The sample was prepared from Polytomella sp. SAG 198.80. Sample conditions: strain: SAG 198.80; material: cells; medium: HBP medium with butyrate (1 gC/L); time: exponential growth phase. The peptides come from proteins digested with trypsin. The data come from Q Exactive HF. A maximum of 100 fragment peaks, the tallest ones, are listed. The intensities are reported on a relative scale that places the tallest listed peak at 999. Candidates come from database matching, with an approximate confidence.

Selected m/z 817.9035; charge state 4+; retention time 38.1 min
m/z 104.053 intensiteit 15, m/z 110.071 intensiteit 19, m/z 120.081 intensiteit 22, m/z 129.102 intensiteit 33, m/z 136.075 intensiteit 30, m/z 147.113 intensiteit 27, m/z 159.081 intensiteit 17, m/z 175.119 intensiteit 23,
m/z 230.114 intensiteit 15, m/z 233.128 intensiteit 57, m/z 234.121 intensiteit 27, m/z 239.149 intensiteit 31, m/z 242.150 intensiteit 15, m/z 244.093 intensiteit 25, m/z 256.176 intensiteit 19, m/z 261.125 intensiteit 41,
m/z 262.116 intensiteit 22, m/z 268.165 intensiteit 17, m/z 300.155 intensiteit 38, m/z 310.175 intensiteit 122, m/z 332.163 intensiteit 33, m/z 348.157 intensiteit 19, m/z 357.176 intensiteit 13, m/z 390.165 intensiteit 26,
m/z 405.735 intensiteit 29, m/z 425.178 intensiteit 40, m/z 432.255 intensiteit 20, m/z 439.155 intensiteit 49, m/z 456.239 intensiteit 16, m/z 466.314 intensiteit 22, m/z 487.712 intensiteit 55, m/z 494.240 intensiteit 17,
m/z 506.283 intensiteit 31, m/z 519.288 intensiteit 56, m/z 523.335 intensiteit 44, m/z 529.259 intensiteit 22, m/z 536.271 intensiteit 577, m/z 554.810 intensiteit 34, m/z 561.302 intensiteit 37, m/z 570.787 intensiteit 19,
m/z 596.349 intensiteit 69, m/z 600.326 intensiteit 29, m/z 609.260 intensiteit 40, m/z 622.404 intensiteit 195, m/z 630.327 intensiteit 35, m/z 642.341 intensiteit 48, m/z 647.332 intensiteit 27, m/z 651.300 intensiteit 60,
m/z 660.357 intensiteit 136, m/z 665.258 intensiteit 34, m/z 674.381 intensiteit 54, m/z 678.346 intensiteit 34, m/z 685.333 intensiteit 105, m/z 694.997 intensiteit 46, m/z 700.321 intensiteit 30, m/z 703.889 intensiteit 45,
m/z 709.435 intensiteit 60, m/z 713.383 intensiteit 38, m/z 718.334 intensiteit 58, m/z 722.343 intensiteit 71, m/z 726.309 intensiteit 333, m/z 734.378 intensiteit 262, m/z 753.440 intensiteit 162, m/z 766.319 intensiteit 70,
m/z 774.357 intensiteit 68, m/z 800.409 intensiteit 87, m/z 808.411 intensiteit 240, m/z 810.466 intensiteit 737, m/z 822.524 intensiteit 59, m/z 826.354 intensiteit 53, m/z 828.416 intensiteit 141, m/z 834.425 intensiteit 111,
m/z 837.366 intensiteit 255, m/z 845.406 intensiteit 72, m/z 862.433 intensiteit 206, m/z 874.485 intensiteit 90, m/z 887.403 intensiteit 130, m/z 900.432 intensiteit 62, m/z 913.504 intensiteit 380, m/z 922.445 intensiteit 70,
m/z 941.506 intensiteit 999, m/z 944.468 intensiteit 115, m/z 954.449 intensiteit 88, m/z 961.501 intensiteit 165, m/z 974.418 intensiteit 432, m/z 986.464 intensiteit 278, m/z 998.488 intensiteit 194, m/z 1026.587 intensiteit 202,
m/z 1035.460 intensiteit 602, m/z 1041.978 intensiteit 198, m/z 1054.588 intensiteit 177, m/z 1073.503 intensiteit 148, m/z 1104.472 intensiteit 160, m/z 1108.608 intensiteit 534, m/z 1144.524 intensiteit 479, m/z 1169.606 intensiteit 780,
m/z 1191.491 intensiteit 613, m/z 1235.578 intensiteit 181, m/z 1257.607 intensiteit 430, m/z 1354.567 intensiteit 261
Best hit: VRPIGVMGMLDQGEGDDKLIAVHADDPEYK
Reliability: 0.99
Modifications: none | Formula: C141H226N38O47S2 | Calculated mass: 3267.5904 Da | Mass error: -1.7 ppm | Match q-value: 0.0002 | Order not fixed by the main ion series: V1-R2, P3-I4, G13-L19, P27-E28
Assigned peaks: 147.113 (y1), 310.175 (y2), 536.271 (y4), 651.300 (y5), 766.319 (y6), 837.366 (y7), 974.418 (y8), 487.712 (y8²⁺), 1073.503 (y9), 1144.524 (y10), 1257.607 (y11), 986.464 (y18²⁺), 256.176 (b2), 466.314 (b4), 523.335 (b5), 622.404 (b6), 753.440 (b7), 810.466 (b8), 405.735 (b8²⁺), 941.506 (b9), 1054.588 (b10), 1169.606 (b11), 129.102 (y1-H2O), 1041.978 (y19-NH3²⁺), 239.149 (b2-NH3), 120.081 (b2-NH3²⁺), 519.288 (b10-NH3²⁺), 913.504 (a9), 1026.587 (a10), 244.093 (int(DQ)), 268.165 (int(PIG)), 357.176 (int(LDQ)), 390.165 (int(PEY)), 439.155 (int(HADD)), 104.053 (Imm-M), 110.071 (Imm-H), 136.075 (Imm-Y)